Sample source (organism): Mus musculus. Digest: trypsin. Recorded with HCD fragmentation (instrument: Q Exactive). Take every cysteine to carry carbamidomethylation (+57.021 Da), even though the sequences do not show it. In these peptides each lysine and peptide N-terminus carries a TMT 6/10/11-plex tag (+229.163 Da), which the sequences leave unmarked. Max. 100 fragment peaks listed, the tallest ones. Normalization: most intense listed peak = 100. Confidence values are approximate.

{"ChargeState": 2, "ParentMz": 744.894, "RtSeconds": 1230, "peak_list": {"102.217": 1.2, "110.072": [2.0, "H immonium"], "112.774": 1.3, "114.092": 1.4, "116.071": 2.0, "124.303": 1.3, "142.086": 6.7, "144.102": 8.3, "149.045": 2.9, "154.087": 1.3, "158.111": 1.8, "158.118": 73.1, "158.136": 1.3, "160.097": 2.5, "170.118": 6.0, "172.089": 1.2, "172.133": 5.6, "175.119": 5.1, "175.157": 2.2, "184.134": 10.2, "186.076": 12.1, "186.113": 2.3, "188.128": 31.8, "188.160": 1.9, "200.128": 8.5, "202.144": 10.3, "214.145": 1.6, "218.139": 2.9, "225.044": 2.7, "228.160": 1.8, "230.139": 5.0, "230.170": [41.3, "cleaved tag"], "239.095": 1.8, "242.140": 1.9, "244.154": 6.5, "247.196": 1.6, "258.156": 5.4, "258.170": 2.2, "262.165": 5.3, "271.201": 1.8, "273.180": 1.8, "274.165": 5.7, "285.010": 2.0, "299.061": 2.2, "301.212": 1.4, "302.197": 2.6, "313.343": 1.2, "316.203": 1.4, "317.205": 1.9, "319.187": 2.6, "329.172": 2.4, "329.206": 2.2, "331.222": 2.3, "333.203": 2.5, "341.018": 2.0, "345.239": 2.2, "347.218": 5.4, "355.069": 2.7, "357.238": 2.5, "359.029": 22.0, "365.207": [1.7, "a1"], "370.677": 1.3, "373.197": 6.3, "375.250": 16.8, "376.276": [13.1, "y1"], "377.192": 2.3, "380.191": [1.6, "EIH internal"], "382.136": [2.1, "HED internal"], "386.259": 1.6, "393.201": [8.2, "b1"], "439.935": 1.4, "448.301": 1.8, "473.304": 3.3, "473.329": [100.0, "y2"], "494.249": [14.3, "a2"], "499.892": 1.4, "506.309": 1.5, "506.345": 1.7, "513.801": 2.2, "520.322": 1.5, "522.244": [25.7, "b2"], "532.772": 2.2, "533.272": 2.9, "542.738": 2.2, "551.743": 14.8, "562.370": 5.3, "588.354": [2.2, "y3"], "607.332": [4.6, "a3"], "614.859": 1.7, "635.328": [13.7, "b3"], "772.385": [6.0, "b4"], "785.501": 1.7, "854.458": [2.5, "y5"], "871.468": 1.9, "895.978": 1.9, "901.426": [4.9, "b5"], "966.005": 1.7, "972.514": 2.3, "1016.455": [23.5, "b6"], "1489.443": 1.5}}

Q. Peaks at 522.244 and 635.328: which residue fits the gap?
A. Observed difference: 113.084. Matching residue: leucine or isoleucine (L/I). Residue mass: 113.084.

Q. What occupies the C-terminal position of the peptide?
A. Lysine [K].

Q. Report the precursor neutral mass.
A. 1487.773 Da, the result of (m/z minus 1.00728) times 2.

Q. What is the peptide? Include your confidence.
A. {"M[+31.9898]EIHEDPK": "strong"}

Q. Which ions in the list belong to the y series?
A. y1, y2, y3 and y5.